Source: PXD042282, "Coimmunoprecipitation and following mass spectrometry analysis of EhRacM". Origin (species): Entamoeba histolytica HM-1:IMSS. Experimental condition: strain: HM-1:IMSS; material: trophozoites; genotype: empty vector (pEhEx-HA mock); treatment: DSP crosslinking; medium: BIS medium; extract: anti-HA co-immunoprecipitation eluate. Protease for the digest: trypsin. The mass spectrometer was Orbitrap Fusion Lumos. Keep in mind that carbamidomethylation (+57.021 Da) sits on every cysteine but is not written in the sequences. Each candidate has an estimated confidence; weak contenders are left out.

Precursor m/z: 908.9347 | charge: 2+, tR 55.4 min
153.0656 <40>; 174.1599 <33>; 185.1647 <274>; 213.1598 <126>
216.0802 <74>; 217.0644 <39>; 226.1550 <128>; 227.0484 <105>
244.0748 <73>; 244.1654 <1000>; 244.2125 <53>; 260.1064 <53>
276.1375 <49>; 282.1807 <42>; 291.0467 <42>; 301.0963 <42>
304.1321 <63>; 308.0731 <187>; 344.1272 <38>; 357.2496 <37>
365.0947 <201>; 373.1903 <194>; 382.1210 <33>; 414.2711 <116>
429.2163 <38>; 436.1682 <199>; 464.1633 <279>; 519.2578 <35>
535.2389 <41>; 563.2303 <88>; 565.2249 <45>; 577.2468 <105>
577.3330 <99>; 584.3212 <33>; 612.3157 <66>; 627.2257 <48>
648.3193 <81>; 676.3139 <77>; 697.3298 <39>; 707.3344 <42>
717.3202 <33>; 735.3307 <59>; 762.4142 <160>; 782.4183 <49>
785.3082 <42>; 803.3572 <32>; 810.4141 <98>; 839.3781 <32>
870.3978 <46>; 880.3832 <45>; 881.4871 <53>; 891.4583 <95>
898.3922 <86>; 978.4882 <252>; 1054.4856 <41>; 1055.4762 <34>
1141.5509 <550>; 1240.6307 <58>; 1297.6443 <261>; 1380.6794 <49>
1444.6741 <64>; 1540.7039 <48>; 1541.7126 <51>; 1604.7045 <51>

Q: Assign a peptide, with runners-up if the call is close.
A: IVCM(ox)GVYSEGQYGIPK (99%)

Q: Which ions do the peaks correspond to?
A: y2 244.1654 | y10 1141.5509 | VCM(ox)G internal 464.1633 | a2 185.1647 | y12 1297.6443 | y9 978.4882 | CM(ox)G internal 365.0947 | b3 373.1903 | CM(ox) internal 308.0731 | y7 762.4142 | y2-H2O 226.1550 | b2 213.1598 | y4 414.2711 | b5 577.2468 | y5 577.3330 | y8 891.4583 | a6 648.3193 | b6 676.3139 | b6-CH4SO 612.3157 | y13 1444.6741 | M(ox)GV internal 304.1321 | y11 1240.6307 | VC internal 260.1064 | y14 1604.7045 | y14-CH4SO M+1 1541.7126 | y13-CH4SO 1380.6794 | y14-CH4SO 1540.7039 | y3 357.2496 | b7 839.3781

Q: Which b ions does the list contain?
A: b2, b3, b5, b6 and b7.

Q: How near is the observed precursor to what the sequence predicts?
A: Theoretical m/z = 908.9340, thus error = +0.7 ppm.

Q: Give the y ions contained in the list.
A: y2, y3, y4, y5, y7, y8, y9, y10, y11, y12, y13 and y14.